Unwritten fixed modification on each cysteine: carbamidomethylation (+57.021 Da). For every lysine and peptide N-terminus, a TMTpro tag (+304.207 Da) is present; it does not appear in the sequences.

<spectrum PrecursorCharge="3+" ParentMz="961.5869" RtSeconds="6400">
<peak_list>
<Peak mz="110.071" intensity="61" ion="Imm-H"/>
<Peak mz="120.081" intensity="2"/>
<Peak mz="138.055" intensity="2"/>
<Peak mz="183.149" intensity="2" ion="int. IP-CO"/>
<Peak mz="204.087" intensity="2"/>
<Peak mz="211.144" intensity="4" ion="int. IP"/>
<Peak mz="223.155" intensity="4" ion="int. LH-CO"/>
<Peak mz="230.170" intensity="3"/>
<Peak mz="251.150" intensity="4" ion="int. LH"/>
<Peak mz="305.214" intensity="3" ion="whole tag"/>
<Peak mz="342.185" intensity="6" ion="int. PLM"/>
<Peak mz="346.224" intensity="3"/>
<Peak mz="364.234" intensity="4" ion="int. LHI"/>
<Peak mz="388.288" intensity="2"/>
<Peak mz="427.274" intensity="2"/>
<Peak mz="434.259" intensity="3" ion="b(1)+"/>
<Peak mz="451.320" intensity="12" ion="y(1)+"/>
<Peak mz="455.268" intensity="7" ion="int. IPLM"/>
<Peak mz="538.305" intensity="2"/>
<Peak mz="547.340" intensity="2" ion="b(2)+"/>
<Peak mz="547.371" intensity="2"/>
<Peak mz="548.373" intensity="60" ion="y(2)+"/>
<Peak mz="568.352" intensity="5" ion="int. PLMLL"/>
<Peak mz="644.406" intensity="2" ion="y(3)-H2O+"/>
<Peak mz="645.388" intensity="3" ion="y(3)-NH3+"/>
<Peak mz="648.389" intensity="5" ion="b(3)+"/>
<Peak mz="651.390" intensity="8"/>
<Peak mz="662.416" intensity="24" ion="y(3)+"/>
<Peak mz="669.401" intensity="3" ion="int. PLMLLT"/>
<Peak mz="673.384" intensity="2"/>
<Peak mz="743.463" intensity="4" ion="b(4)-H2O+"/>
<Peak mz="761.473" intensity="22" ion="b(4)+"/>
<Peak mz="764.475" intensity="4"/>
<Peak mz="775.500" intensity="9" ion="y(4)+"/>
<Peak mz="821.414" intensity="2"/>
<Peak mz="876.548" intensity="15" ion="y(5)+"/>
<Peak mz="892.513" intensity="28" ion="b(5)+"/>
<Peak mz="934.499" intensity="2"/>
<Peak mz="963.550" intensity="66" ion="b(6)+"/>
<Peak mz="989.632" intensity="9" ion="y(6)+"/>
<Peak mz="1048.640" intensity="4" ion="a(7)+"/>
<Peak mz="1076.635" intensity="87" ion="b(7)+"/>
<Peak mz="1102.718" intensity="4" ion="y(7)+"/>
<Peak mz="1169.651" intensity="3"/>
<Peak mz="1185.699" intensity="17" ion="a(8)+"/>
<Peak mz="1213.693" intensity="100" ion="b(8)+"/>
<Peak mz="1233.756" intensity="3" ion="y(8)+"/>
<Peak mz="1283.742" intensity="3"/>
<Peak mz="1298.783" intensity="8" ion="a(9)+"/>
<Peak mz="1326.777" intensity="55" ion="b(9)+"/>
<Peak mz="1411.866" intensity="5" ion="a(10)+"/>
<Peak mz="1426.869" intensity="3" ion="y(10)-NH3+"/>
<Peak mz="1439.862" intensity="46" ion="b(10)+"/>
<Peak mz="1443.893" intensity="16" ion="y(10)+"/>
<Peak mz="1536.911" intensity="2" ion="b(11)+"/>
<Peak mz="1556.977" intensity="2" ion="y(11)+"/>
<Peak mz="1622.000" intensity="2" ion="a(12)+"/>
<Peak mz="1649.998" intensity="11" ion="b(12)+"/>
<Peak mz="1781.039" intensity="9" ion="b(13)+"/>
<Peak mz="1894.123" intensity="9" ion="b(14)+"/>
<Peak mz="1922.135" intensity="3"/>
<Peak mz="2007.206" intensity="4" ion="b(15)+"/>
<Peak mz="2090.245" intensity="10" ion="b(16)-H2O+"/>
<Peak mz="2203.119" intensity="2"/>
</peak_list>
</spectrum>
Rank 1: ELTLMALHIIPLMLLTINPK - 0.99
Modified residues: only the fixed ones | Mass error: -0.3 ppm | Intensity explained: 94% | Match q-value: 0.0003 | Residues the ladder does not order: none

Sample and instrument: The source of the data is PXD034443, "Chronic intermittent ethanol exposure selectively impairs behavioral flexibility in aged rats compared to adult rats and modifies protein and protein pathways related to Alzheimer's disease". The sample derives from Rattus norvegicus. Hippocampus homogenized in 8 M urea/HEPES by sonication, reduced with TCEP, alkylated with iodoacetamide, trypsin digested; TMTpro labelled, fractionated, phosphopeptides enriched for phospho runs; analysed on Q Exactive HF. Digestion of the proteins employed trypsin. The instrument used was Q Exactive HF.